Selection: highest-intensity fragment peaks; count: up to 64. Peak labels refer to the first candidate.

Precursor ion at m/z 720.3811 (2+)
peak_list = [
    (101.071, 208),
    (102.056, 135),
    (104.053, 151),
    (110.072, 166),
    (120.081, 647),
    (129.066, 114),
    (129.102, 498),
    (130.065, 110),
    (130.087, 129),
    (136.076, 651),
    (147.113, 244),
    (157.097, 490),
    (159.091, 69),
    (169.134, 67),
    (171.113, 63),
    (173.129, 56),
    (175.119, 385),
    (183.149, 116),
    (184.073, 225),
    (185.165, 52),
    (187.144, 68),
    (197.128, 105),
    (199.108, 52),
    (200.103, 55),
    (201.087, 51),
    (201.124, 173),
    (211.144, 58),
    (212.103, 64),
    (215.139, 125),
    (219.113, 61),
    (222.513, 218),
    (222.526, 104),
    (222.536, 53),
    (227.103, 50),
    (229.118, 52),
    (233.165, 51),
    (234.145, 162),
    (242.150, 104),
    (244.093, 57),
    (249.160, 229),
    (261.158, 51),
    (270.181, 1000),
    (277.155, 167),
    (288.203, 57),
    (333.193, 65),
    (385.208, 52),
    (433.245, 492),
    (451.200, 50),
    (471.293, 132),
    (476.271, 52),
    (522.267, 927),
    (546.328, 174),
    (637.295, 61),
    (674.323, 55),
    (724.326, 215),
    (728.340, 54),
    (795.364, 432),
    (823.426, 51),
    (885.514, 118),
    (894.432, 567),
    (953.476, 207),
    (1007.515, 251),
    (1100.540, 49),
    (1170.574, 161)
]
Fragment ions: y1 +R at 175.12 | y4 +PYS at 522.27 | y5 +D at 637.30 | y6 +S at 724.33 | y7 +A at 795.36 | y8 +V at 894.43 | y9 +I at 1007.52 | y10 +Y at 1170.57 | b1 +[Carbamyl]-I at 157.10 | b2 +L at 270.18 | b3 +Y at 433.25 | b4 +I at 546.33 | a1 at 129.10 | internal-VA at 171.11 | internal-LY-CO at 249.16 | internal-LY at 277.16 | immonium Y at 136.08
ID: [Carbamyl]-ILYIVASDPYSR
P(correct): 0.99
Competing matches: nothing close
Modifications: carbamylation on the N-terminus
Theoretical neutral mass: 1438.7456 Da
Precursor mass error: +1.4 ppm
Explained intensity: 57%
Backbone bonds with an ion: 9 of 11
From protein: E3 ubiquitin-protein ligase HECTD1 (HECTD1, Q9ULT8)
Neutral mass: 1438.748 Da
Stretches of unproven order: P9-S11

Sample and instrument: Sample from Homo sapiens. Experimental condition: material: bladder tissue; method: LC-MS/MS, Q Exactive HF. The peptides result from digestion with trypsin. The spectra were recorded with HCD fragmentation.